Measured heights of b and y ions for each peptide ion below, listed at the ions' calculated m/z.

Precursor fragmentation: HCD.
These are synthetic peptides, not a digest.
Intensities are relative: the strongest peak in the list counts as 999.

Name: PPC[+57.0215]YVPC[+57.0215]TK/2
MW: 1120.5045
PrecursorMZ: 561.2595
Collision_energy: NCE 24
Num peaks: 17
147.1128 78 y1
195.1128 34 b2
248.1605 104 y2
355.1435 38 b3
408.1911 18 y3
464.2068 109 y7++
505.2439 261 y4
512.7332 999 y8++
518.2068 40 b4
604.3123 49 y5
617.2752 229 b5
714.3279 4 b6
767.3756 73 y6
874.3586 77 b7
927.4063 86 y7
975.4063 59 b8
1024.4591 90 y8

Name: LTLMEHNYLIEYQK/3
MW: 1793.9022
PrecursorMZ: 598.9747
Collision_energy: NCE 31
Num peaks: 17
147.1128 778 y1
215.1390 648 b2
275.1714 164 y2
438.2347 370 y3
501.7393 110 b8++
558.2813 104 b9++
567.2773 446 y4
604.3090 338 y9++
668.8303 109 y10++
680.3614 528 y5
725.3651 93 b6
734.3505 350 y11++
790.8925 996 y12++
793.4454 224 y6
841.4163 999 y13++
1002.4713 158 b8
1070.5516 196 y8

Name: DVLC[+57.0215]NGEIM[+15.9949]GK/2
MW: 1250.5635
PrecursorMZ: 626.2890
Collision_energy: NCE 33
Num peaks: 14
147.1128 757 y1
204.1343 229 y2
215.1026 999 b2
297.1518 46 y5++
328.1867 274 b3
351.1697 394 y3
462.6993 167 y8++
464.2537 235 y4
519.2413 135 y9++
593.2963 70 y5
650.3178 373 y6
764.3607 540 y7
924.3914 410 y8
1037.4755 154 y9

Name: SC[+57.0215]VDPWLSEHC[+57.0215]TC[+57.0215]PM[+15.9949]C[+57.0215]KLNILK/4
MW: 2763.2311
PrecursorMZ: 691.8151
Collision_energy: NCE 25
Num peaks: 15
147.1128 54 y1
248.0699 660 b2
347.1384 97 b3
462.1653 114 b4
566.8145 45 y9++
673.9876 45 y16+++
736.0140 28 y17+++
768.3650 999 y18+++
777.3690 26 y12++
806.7073 861 y19+++
839.7301 971 y20+++
845.8984 84 y13++
953.9357 176 y15++
1010.4778 102 y16++
1103.5175 18 y17++

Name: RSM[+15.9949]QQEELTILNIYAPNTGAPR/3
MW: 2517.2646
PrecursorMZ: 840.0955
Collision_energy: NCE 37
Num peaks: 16
175.1190 230 y1
272.1717 104 y2
453.1927 110 b7++
509.7347 86 b8++
560.2586 229 b9++
712.3737 673 y7
776.3356 114 b6
783.4108 348 y8
905.3782 443 b7
946.4741 999 y9
1018.4622 155 b8
1059.5582 130 y10
1119.5099 286 b9
1173.6011 231 y11
1232.5940 125 b10
1286.6852 101 y12